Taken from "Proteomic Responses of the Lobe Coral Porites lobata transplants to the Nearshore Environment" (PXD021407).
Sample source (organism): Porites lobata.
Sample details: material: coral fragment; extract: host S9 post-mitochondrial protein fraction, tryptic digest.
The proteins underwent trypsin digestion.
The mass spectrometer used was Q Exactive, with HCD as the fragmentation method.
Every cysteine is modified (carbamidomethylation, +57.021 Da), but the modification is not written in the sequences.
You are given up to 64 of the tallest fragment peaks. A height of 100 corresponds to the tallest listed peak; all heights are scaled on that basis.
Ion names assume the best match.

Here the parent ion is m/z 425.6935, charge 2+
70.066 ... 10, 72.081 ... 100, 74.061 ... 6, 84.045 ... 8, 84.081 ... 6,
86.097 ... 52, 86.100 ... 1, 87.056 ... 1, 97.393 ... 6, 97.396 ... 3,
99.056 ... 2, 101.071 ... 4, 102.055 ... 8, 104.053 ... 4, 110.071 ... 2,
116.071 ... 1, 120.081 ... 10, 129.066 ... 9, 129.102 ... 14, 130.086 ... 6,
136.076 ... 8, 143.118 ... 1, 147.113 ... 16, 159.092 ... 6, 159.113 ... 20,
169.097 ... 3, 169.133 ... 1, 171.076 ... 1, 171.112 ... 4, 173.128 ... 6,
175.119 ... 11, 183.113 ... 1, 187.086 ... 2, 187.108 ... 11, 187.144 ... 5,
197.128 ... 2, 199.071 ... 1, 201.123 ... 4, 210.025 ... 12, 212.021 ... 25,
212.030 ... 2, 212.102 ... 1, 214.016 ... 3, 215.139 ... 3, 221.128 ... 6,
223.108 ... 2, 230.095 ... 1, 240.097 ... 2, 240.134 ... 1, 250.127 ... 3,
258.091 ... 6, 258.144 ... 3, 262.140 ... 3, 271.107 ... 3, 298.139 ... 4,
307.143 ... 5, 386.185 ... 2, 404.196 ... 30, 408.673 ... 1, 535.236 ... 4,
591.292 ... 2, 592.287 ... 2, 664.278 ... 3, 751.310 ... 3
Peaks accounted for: 70.066 (imm(P)) | 72.081 (imm(V)) | 84.045 (imm(E-H2O)) | 84.081 (imm(K-NH3)) | 102.055 (imm(E)) | 104.053 (imm(M)) | 129.102 (y1-H2O) | 130.086 (y1-NH3) | 147.113 (y1) | 159.113 (a2) | 169.097 (b2-H2O) | 187.108 (b2) | 230.095 (int PC-CO) | 258.091 (int PC) | 298.139 (b3-H2O) | 307.143 (y2) | 386.185 (y3-H2O) | 404.196 (y3) | 535.236 (y4) | 664.278 (y5) | 751.310 (y6)
Shortlist:
1. VSEMPCK 0.99
PTMs: only the fixed ones | Monoisotopic mass: 849.3725 Da | Precursor mass error: -0.0 ppm | Matched intensity: 54% | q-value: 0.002 | Measured neutral mass: 849.372 Da